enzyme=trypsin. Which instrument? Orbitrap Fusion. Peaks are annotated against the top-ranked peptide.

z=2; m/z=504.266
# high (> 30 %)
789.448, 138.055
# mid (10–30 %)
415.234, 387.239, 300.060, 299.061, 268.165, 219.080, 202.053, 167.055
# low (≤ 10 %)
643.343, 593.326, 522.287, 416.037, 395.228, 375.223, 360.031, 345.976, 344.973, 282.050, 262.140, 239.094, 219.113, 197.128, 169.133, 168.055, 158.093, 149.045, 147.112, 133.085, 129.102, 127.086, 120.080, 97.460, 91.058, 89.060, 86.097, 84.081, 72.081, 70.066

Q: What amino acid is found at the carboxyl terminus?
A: The residue is lysine (K).

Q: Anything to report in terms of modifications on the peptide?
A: Yes, it has oxidation on M2.

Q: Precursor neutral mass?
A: 1006.517 Da, calculated as (m/z − 1.00728) × 2.

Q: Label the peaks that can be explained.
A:
  147.112 y1
  262.140 y2
  375.223 y3
  522.287 y4
  593.326 y5
  789.448 y7
  395.228 y7(2+)
  219.080 b2
  129.102 y1-H2O
  268.165 internal-PVA
  415.234 internal-PVAF
  643.343 internal-PVAFID
  70.066 immonium P
  72.081 immonium V
  84.081 immonium K-NH3
  86.097 immonium L/I
  120.080 immonium F

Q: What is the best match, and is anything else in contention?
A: AM[Oxidation]PVAFIDK
Confidence: almost certain, 99%

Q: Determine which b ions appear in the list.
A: b2.

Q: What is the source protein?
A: Ubiquitin fusion degradation protein (CHLRE_14g613350v5, A0A2K3CXE6), residues 14 to 22.

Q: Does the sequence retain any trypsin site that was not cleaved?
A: No site was missed.

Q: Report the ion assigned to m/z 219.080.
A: The m/z 219.080 peak is b2, meaning the first 2 residues (AM), charge 1+.